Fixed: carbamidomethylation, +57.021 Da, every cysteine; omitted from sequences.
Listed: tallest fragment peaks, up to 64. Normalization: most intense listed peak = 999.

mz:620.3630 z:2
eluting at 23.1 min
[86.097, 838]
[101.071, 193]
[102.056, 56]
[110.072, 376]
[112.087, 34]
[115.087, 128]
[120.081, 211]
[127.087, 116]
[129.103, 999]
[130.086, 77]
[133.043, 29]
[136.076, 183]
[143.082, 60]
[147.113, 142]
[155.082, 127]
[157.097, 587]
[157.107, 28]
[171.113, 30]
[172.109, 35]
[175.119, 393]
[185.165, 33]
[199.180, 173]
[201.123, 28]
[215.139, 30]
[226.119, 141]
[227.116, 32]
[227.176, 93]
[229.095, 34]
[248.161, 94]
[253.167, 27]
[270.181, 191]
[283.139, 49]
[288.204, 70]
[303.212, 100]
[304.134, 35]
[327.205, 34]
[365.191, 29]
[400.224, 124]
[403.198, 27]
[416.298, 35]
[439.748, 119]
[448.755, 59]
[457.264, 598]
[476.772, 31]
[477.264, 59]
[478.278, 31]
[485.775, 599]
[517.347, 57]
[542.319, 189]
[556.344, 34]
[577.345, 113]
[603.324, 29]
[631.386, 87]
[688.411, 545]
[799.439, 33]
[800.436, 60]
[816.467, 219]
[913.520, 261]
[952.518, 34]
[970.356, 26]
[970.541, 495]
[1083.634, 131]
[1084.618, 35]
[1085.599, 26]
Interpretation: [+43.0058]-ILGPQGNTIKR [0.99]
Modified residues: carbamylation on the N-terminus; Molecular formula: C53H94N18O16; Calculated monoisotopic mass: 1238.7095 Da; Precursor mass error: +1.6 ppm; Backbone bonds with an ion: 10 of 10; Protein match: KH domain-containing, RNA-binding, signal transduction-associated protein 1 (KHDRBS1, Q07666); Species: Homo sapiens; Observed mass: 1238.711 Da; Residues whose order the peaks leave open: none
Assigned peaks: [(175.119, "y1"), (303.212, "y2"), (416.298, "y3"), (517.347, "y4"), (631.386, "y5"), (688.411, "y6"), (816.467, "y7"), (913.520, "y8"), (457.264, "y8^2"), (970.541, "y9"), (485.775, "y9^2"), (1083.634, "y10"), (542.319, "y10^2"), (157.097, "b1"), (270.181, "b2"), (327.205, "b3"), (157.107, "y1-H2O"), (799.439, "y7-NH3"), (400.224, "y7-NH3^2"), (448.755, "y8-NH3^2"), (476.772, "y9-H2O^2"), (477.264, "y9-NH3^2"), (129.103, "a1"), (127.087, "internal GP-CO"), (155.082, "internal GP"), (171.113, "internal LG"), (215.139, "internal TI"), (226.119, "internal PQ"), (283.139, "internal GPQ"), (86.097, "L/I immonium"), (101.071, "Q immonium"), (112.087, "R-NH3 immonium")]

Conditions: Source species: Homo sapiens. Sample conditions: material: lung tissue; clinical group: lung squamous cell carcinoma tumor; method: label-free LC-MS/MS, Q Exactive, basic reversed-phase fractionation; fraction: bRPLC fraction 06. Cleaved with trypsin. The method of fragmentation was HCD.